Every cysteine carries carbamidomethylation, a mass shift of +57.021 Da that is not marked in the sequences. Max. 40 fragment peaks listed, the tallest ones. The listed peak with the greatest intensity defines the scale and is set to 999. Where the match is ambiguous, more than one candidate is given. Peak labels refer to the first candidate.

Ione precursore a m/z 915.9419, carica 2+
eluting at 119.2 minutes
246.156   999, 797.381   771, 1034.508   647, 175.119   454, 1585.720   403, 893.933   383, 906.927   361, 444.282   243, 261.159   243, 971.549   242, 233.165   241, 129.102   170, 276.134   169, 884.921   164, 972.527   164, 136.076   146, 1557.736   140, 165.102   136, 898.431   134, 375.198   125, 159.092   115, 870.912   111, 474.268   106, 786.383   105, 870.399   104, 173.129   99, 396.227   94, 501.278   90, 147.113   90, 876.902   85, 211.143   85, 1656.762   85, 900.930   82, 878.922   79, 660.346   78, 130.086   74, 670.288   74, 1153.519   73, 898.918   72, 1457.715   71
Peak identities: 175.119 is y1+, 246.156 is y2+, 375.198 is y3+, 474.268 is y4+, 660.346 is y5+, 1034.508 is y9+, 261.159 is b2+, 797.381 is b8+, 1585.720 is b15+, 1656.762 is b16+, 1153.519 is b12-H2O+, 233.165 is a2+, 1557.736 is a15+, 159.092 is imm W
Leading candidate: FLASGIADAMATWVEAR with a sodium ion in place of a proton (+21.982 Da) (unlocalised) (confidence 40%) / anything else (confidence 60%)

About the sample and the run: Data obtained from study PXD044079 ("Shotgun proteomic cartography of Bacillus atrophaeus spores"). The sample is from Bacillus atrophaeus ATCC 9372. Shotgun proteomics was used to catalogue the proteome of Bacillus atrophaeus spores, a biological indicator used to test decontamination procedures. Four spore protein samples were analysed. Experimental condition: strain: ATCC 9372; material: spores; extract: SDS-PAGE single band, trypsin digest. Digestion of the proteins employed trypsin. Measurements were performed with Q Exactive HF as the instrument.